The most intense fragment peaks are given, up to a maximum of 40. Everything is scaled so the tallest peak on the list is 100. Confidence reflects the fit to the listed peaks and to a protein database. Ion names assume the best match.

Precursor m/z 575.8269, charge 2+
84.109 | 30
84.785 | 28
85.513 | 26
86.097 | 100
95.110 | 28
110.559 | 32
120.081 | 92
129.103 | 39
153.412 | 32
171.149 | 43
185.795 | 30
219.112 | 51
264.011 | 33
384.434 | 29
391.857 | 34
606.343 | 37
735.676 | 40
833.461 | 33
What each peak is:
- y_6, 606.34
- y_8, 833.46
- b_2, 219.11
- y_1-H2O, 129.10
- imm(L/I), 86.10
- imm(F), 120.08
Rank 1: FAVNITTASVK (prob. 0.90)
Precursor mass error: -0.1 ppm
Share of listed intensity explained: 48%
Cleavages seen: 3 of 10
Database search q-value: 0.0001
Source protein: GCN1 activator of EIF2AK4 (GCN1, A0A671VTA2)
Position in protein: 10-20
Order taken from the database: F1-A2, N4-I5, T6-K11

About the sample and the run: Sample species: Sparus aurata. The proteins underwent trypsin digestion. Mass spectrometer: Q Exactive.